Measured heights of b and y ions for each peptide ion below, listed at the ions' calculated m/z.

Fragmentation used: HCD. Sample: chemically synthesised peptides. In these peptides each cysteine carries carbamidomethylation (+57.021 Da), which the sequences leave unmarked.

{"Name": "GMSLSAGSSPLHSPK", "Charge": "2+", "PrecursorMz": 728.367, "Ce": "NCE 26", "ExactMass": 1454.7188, "moz": [147.1128, 189.0692, 244.1656, 276.1013, 331.1976, 389.1853, 468.2565, 476.2173, 534.2776, 547.2545, 590.8196, 634.3357, 678.3933, 699.8559, 765.4254, 852.4574, 909.4789, 980.5160, 1067.5480, 1125.5358, 1212.5677, 1267.6641], "i": [4, 5, 23, 31, 25, 6, 4, 14, 27, 11, 23, 52, 24, 5, 21, 27, 100, 60, 88, 20, 12, 4], "assignment": ["y1+", "b2+", "y2+", "b3+", "y3+", "b4+", "y4+", "b5+", "y11++", "b6+", "y12++", "y13++", "y6+", "y14++", "y7+", "y8+", "y9+", "y10+", "y11+", "b12+", "b13+", "y13+"]}

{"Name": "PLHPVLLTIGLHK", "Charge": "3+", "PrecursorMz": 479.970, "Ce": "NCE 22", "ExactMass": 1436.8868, "moz": [147.1128, 211.1441, 272.6657, 284.1843, 329.2078, 334.7081, 348.2030, 385.7498, 391.2502, 436.2737, 454.2773, 544.3242, 545.8528, 567.3613, 614.3823, 646.3979, 657.4083, 668.4090, 770.4923, 781.4930, 871.5400, 894.5771], "i": [21, 39, 9, 6, 33, 21, 23, 26, 8, 13, 48, 17, 57, 32, 100, 35, 51, 67, 30, 19, 24, 10], "assignment": ["y1+", "b2+", "b5++", "y5++", "b6++", "y6++", "b3+", "b7++", "y7++", "b8++", "y4+", "b5+", "y10++", "y5+", "y11++", "b12++", "b6+", "y6+", "b7+", "y7+", "b8+", "y8+"]}

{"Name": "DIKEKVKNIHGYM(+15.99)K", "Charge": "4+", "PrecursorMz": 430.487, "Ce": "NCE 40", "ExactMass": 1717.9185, "moz": [147.1128, 229.1183, 294.1482, 326.1496, 357.2133, 382.6916, 421.5787, 457.2115, 486.2558, 497.6098, 503.7606, 514.2330, 553.2948, 614.3508, 617.3423, 631.8644, 651.2919, 681.8635, 713.3961, 764.3760, 878.4189, 1006.5139], "i": [87, 18, 100, 34, 52, 8, 18, 14, 36, 28, 30, 88, 13, 10, 11, 9, 50, 13, 11, 8, 19, 9], "assignment": ["y1+", "b2+", "y2+", "y5++", "b3+", "y6++", "b11+++", "y3+", "b4+", "y12+++", "y8++", "y4+", "y9++", "b5+", "y10++", "b11++", "y5+", "y11++", "b12++", "y6+", "y7+", "y8+"]}

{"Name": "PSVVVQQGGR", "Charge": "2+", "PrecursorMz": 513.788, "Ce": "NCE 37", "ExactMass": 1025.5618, "moz": [175.1190, 185.0921, 232.1404, 273.1432, 284.1605, 289.1619, 322.6774, 383.2289, 417.2205, 482.2973, 545.2791, 644.3475, 743.4158, 842.4843, 929.5163], "i": [8, 59, 2, 1, 47, 11, 1, 17, 17, 2, 40, 97, 100, 53, 84], "assignment": ["y1+", "b2+", "y2+", "y5++", "b3+", "y3+", "y6++", "b4+", "y4+", "b5+", "y5+", "y6+", "y7+", "y8+", "y9+"]}